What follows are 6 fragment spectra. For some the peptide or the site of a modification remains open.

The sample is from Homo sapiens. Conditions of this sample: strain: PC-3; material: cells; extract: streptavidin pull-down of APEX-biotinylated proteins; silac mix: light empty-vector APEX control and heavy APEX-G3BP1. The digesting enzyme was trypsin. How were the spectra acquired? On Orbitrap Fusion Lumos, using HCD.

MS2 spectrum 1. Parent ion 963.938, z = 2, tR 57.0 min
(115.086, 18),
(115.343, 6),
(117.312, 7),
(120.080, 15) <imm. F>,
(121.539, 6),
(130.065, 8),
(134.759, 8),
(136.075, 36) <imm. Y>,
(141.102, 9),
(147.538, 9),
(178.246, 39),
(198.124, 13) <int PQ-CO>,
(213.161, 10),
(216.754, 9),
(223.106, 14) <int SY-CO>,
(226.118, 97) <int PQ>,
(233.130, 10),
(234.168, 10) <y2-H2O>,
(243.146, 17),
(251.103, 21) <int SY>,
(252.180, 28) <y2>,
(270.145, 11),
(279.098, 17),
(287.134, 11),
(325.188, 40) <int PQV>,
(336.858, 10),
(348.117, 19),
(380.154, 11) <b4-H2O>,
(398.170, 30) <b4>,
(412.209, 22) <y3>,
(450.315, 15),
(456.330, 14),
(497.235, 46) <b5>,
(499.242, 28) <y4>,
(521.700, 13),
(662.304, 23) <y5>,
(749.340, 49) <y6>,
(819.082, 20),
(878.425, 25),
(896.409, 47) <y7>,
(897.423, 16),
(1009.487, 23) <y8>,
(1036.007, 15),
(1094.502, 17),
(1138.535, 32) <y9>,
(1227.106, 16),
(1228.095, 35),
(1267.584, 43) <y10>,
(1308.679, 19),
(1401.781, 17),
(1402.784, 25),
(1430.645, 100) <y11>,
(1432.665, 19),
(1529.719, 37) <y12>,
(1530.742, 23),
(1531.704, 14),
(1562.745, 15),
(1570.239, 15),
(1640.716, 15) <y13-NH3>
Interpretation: GDPQVYEELFSYSC[Carbamidomethyl]PK[Label:13C(6)15N(2)]
Probability: 0.99
Next best: none in contention
Order not shown by the fragments: G1-Q4, P15-K16

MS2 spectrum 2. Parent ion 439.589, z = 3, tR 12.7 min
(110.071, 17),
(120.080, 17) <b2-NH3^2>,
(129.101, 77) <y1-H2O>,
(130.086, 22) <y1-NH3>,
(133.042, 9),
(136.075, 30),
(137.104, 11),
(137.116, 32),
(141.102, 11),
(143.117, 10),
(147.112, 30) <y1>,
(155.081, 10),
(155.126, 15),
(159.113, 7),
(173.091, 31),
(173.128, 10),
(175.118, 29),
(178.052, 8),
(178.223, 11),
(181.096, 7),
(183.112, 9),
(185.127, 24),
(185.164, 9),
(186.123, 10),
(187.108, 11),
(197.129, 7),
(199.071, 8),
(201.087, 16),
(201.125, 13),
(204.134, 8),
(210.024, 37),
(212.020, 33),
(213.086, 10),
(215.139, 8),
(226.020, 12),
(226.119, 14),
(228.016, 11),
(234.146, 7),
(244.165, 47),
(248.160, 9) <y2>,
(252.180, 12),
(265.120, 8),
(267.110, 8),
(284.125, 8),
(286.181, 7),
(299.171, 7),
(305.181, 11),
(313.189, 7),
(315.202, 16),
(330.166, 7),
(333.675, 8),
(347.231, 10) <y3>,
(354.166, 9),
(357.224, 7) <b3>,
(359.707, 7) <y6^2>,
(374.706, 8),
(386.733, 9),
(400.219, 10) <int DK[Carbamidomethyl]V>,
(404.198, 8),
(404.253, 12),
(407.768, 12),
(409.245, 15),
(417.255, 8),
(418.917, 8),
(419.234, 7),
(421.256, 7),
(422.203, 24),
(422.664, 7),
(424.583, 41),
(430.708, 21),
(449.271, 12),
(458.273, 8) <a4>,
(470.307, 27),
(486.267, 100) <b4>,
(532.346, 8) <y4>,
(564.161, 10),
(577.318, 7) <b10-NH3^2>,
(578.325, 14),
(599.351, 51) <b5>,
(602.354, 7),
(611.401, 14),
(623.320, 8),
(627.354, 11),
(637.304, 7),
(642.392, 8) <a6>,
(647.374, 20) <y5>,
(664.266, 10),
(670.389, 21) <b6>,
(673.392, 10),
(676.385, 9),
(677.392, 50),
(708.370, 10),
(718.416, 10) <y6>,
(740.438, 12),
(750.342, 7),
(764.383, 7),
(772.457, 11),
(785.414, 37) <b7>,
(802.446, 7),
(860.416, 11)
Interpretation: VRTELADK[Carbamidomethyl]VTK
Probability: 0.65
Next best: none in contention

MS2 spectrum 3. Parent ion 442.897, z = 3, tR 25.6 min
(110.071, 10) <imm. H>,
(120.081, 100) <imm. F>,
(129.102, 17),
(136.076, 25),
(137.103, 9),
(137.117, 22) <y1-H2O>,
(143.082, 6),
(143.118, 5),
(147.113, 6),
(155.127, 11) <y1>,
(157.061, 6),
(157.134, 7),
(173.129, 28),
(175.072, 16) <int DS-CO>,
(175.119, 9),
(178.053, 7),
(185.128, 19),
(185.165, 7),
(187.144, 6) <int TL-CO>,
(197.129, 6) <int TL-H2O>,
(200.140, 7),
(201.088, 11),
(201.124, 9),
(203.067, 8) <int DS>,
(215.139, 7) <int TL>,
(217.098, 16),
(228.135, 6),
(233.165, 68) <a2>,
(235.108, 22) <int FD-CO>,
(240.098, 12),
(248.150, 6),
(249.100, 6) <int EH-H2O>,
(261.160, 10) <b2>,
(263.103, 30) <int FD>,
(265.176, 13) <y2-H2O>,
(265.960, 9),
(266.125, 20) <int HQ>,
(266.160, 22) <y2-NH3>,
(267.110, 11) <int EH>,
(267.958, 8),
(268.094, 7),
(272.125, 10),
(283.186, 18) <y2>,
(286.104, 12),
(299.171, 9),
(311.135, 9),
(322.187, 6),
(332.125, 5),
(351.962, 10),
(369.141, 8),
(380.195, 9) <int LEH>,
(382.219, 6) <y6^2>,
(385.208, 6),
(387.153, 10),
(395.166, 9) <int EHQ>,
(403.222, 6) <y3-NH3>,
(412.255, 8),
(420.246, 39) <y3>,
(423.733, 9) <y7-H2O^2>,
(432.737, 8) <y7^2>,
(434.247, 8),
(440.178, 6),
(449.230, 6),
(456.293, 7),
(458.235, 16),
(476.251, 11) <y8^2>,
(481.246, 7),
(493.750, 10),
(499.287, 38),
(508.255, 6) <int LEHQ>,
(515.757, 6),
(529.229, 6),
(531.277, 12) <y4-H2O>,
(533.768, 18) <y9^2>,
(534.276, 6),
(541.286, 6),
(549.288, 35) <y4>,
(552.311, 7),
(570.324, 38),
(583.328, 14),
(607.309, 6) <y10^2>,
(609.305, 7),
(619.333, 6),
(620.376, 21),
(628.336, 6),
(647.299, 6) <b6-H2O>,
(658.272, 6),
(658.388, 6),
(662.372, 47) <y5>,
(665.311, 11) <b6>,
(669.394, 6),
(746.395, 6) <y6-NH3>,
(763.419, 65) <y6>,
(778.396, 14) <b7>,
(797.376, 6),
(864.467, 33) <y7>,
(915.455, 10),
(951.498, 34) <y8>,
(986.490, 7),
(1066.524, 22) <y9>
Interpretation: LFDSTTLEHQK[Label:13C(6)15N(2)]
Probability: 0.99
Next best: none in contention
Order not shown by the fragments: none

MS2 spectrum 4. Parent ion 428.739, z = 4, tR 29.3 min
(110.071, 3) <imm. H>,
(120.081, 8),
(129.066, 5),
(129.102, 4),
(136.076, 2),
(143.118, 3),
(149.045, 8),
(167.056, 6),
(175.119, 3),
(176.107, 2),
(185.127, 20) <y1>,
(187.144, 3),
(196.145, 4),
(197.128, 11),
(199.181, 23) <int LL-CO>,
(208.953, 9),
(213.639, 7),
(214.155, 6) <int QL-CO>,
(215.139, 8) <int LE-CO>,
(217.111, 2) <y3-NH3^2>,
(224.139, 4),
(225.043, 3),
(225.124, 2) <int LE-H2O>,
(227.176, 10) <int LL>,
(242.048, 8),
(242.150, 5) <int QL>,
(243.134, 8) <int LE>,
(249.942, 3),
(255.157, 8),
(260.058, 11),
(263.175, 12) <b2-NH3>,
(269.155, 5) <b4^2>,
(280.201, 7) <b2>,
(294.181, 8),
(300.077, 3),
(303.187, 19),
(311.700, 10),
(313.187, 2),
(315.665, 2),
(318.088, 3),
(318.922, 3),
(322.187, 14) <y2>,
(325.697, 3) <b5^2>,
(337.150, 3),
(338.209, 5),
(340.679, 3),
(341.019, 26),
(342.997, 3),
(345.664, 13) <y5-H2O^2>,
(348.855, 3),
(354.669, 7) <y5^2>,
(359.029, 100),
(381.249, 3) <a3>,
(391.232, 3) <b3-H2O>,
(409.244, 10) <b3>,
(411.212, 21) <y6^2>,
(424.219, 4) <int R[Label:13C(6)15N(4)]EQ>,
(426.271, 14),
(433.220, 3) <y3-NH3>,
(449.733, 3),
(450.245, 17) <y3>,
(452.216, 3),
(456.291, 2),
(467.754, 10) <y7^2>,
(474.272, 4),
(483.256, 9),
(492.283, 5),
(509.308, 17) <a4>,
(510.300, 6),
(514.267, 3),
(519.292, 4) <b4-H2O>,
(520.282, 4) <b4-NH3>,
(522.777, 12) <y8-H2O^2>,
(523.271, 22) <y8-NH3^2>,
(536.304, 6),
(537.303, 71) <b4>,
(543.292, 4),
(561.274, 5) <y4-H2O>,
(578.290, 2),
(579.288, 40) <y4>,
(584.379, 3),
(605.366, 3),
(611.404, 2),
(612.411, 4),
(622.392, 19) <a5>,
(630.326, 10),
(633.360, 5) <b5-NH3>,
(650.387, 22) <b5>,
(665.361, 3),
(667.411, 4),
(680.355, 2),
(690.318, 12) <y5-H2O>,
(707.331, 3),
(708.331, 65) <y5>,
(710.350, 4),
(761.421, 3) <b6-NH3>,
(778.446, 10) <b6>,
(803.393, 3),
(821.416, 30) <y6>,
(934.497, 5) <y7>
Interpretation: LR[Label:13C(6)15N(4)]EQLQLLEEQHR[Label:13C(6)15N(4)]
Probability: 0.99
Next best: none in contention
Order not shown by the fragments: L1-R2

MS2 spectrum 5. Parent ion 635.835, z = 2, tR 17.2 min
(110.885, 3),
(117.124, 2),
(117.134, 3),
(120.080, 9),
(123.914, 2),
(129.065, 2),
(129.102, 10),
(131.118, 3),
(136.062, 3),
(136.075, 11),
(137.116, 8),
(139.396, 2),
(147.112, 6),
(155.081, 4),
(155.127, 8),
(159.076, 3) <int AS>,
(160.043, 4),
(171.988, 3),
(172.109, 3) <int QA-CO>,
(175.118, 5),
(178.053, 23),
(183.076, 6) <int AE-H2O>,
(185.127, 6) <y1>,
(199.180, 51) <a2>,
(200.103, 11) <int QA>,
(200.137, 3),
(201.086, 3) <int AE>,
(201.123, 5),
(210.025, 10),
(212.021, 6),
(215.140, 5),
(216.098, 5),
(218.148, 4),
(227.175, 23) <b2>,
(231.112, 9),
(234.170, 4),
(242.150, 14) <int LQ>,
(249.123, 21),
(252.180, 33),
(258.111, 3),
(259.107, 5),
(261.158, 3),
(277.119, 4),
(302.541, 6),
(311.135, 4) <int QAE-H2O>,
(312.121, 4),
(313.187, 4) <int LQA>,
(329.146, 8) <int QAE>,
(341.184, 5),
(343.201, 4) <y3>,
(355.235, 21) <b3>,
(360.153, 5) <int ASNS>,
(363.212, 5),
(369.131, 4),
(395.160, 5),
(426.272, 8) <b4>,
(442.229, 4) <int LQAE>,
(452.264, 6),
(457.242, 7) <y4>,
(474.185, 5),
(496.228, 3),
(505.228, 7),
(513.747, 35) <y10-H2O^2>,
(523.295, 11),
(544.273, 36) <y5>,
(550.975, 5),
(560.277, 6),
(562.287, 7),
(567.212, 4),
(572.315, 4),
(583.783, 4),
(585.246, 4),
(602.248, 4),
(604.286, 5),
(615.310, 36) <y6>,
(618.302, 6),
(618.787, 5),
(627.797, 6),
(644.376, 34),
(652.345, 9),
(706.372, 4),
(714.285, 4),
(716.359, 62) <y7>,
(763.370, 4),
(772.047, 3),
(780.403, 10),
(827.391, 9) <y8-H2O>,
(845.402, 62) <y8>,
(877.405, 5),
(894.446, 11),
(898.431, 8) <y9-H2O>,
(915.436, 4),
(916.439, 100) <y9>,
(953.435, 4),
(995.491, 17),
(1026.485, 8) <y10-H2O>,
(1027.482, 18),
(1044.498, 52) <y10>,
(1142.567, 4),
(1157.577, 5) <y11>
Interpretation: LLQAETASNSAR[Label:13C(6)15N(4)]
Probability: 0.99
Next best: none in contention
Order not shown by the fragments: S10-A11

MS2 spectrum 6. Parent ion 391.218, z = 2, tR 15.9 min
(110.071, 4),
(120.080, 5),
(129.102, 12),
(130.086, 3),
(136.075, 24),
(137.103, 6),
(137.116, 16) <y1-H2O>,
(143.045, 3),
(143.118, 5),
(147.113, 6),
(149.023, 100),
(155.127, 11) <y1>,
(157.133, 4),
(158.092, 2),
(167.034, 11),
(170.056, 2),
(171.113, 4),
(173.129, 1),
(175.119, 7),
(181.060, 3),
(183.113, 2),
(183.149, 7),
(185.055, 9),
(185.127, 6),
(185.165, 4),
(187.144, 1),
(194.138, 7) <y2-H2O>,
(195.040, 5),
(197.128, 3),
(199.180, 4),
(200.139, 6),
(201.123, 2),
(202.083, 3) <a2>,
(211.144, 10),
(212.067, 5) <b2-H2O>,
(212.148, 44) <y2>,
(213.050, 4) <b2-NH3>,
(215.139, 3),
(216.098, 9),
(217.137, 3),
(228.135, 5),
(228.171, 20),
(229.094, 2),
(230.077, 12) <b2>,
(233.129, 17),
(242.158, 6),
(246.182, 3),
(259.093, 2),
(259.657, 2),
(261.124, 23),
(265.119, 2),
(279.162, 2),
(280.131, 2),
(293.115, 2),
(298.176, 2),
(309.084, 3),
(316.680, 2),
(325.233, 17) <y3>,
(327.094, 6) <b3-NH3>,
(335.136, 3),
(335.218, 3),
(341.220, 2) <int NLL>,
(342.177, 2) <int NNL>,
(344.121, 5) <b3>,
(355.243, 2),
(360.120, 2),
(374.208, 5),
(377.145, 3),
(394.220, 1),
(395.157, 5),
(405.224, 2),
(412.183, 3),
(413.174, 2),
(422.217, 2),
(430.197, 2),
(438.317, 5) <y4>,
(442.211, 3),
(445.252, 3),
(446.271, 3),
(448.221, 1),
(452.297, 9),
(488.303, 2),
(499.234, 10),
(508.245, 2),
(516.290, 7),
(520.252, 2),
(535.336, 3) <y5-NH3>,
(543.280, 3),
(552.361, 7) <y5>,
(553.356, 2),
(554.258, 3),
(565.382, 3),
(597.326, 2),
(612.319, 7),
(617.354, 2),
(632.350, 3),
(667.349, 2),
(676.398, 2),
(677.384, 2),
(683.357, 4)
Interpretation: DNNLLGK[Label:13C(6)15N(2)]
Probability: 0.99
Next best: none in contention
Order not shown by the fragments: D1-N2